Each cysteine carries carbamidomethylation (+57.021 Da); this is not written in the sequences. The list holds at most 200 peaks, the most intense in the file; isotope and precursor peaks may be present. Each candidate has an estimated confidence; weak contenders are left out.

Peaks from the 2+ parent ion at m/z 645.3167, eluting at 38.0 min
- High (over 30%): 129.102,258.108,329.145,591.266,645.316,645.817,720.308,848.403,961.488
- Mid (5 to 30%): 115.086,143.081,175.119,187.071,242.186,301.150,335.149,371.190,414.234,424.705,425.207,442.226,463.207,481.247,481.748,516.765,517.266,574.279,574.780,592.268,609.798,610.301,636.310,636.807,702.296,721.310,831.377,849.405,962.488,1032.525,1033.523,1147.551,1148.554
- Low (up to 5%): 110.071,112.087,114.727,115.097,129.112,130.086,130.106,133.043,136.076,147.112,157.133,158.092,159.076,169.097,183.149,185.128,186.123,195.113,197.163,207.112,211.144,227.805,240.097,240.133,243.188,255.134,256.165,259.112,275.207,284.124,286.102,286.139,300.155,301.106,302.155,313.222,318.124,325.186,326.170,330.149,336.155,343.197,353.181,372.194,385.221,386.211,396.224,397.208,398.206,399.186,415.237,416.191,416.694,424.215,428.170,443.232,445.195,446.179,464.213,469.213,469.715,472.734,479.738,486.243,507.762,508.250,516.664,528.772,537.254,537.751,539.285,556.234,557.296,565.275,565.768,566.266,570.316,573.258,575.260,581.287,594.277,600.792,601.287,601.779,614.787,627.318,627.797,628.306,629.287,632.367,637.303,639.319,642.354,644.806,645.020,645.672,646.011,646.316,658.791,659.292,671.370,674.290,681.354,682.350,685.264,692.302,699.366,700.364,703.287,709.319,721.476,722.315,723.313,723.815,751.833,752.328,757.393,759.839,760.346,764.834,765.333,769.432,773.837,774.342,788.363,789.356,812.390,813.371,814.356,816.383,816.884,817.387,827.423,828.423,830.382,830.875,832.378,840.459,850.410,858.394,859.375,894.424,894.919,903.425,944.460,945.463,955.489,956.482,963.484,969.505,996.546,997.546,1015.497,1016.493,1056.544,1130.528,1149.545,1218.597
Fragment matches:
- 848.40: y6
- 645.32: prec^2
- 720.31: y5
- 258.11: b3
- 645.82: prec^2 M+1
- 329.15: b4
- 961.49: y7
- 591.27: y4
- 849.41: y6 M+1
- 424.71: y6^2
- 516.77: y8^2
- 721.31: y5 M+1
- 143.08: b2
- 574.28: y9^2
- 115.09: a2
- 301.15: a4
- 1147.55: y9
- 481.25: y7^2
- 962.49: y7 M+1
- 1032.53: y8
- 609.80: y10^2
- 414.23: a5
- 175.12: y1
- 463.21: y3
- 831.38: y6-NH3
- 371.19: internal ADAL
- 574.78: y9^2 M+1
- 636.81: prec-NH3^2
- 517.27: y8^2 M+1
- 425.21: y6^2 M+1
- 335.15: y2
- 442.23: b5
- 610.30: y10^2 M+1
- 636.31: prec-H2O^2
- 592.27: y4 M+1
- 1148.55: y9 M+1
- 242.19: internal LK
- 702.30: y5-H2O
- 187.07: internal AD
- 481.75: y7^2 M+1
- 1033.52: y8 M+1
- 646.32: prec^2 M+2
- 259.11: b3 M+1
- 330.15: b4 M+1
- 703.29: y5-NH3
- 699.37: b7
- 416.19: y6-NH3^2
- 157.13: internal AL-CO
- 300.16: internal DAL
- 565.77: y9-NH3^2
- 944.46: y7-NH3
- 318.12: y2-NH3
- 637.30: prec-NH3^2 M+1
- 185.13: internal AL
- 573.26: y4-H2O
- 446.18: y3-NH3
- 832.38: y6-NH3 M+1
- 681.35: b7-H2O
- 850.41: y6 M+2
- 158.09: y1-NH3
- 159.08: internal AD-CO
- 464.21: y3 M+1
- 827.42: b8
- 302.16: a4 M+1
- 1130.53: y9-NH3
- 240.10: b3-H2O
- 112.09: Imm-R-NH3
- 565.28: y9-H2O^2
- 415.24: a5 M+1
- 1218.60: y10
- 443.23: b5 M+1
- 601.29: y10-NH3^2
- 700.36: b7 M+1
- 472.73: y7-NH3^2
- 416.69: y6-NH3^2 M+1
- 722.32: y5 M+2
- 1015.50: y8-NH3
- 945.46: y7-NH3 M+1
- 508.25: y8-NH3^2
- 566.27: y9-NH3^2 M+1
- 600.79: y10-H2O^2
- 507.76: y8-H2O^2
- 372.19: internal ADAL M+1
- 445.20: y3-H2O
- 963.48: y7 M+2
- 955.49: b9
- 671.37: a7
- 313.22: internal ALK
- 828.42: b8 M+1
- 129.11: Imm-R
- 336.16: y2 M+1
- 133.04: Imm-C(cam)
- 243.19: internal LK M+1
- 1016.49: y8-NH3 M+1
- 424.22: b5-H2O
Ranking:
1. AADALKEQQCR - 99%
PTMs: only the fixed ones
Matched intensity: 86%
Taxon: Mus musculus
Neutral mass: 1288.619 Da

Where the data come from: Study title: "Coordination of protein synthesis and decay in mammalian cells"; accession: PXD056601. Derived from Mus musculus. Proteolysis: trypsin. The spectra come from Orbitrap Exploris 480, and fragmentation was by HCD.